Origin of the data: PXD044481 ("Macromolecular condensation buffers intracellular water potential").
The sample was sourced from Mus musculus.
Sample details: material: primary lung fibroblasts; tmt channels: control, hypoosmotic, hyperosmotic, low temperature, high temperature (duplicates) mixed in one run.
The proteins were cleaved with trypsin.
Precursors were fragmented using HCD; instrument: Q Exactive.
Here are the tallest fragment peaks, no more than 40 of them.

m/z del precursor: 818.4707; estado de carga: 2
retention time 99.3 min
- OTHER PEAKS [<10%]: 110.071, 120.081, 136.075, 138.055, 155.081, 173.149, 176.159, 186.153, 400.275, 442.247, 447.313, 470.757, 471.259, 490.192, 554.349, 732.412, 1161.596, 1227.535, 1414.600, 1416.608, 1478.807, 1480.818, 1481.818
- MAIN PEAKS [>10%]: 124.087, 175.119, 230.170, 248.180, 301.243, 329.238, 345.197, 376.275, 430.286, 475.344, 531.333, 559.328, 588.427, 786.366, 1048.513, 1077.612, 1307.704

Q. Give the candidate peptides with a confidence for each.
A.
#1 [+229.1629]-VTEPYNDLVK[+229.1629] [near certain]

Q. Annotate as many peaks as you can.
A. [(230.170, "whole tag"), (376.275, "y1"), (559.328, "b3"), (329.238, "b1"), (1077.612, "y7"), (588.427, "y3"), (301.243, "a1"), (1048.513, "b7"), (430.286, "b2"), (475.344, "y2"), (531.333, "a3"), (1307.704, "y9"), (490.192, "internal PYND"), (1161.596, "b8"), (136.075, "Imm-Y")]

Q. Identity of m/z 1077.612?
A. m/z 1077.612 is labelled y7, which refers to the last 7 residues (PYNDLVK), charge 1+.